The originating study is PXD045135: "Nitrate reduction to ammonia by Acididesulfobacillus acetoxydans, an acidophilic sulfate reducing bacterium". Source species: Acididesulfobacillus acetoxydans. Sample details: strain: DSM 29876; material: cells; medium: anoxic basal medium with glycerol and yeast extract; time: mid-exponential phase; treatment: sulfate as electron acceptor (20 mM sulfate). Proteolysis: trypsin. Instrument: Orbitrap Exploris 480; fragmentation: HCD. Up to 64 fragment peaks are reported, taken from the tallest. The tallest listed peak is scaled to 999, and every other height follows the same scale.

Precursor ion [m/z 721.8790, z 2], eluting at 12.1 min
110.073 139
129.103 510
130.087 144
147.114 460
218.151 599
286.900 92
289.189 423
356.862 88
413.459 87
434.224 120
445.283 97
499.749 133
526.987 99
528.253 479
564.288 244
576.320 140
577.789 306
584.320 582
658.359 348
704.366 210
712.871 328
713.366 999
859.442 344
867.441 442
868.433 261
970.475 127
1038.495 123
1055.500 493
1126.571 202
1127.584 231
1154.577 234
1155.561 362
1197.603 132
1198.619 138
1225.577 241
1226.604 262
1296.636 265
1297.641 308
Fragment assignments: 147.11 [y1]; 218.15 [y2]; 289.19 [y3]; 445.28 [y5]; 576.32 [y6]; 859.44 [y9]; 584.32 [b5]; 867.44 [b8]; 434.22 [b8++]; 499.75 [b9++]; 1055.50 [b10]; 528.25 [b10++]; 1154.58 [b11]; 577.79 [b11++]; 1296.64 [b13]; 129.10 [y1-H2O]; 130.09 [y1-NH3]; 970.48 [y10-H2O]; 1126.57 [a11]; 712.87 [precursor-H2O++]; 713.37 [precursor-NH3++]; 1297.64 [b13 iso1]
Proposed sequence: QRGIEPGEMGVAAK
Match probability: 0.99
Other contenders: nothing close
Chemical formula: C60H103N19O20S | Theoretical neutral mass: 1441.7347 Da | Error: +6.0 ppm | Cleavages seen: 7 of 13 | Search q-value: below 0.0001 | Source protein: Uncharacterized protein (DEACI_0353, A0A8S0W4J8) | Location: 181-194 | Taxon: Acididesulfobacillus acetoxydans | Neutral mass: 1441.743 Da